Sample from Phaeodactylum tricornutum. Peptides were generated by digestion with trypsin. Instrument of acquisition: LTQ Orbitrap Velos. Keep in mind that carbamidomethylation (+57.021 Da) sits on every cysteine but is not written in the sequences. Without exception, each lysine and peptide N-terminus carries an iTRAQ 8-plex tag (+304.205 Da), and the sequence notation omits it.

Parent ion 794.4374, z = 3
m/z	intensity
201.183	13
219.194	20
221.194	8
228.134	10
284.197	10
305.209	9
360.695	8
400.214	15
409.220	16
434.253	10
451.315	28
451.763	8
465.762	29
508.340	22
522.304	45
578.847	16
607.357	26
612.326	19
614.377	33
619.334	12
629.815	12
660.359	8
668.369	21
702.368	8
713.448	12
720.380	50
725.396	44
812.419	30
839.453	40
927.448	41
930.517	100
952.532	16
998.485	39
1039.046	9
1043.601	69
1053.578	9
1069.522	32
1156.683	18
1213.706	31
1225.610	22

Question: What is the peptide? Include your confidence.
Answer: EGQTPIIIGVAADSGCGK (confident)

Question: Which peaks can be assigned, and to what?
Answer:
451.315	y1
508.340	y2
668.369	y3
725.396	y4
812.419	y5
927.448	y6
998.485	y7
1069.522	y8
1225.610	y10
434.253	b1
619.334	b3
720.380	b4
930.517	b6
1043.601	b7
1156.683	b8
1213.706	b9
702.368	b4-H2O
228.134	int GVA
284.197	int IIG
305.209	tag ion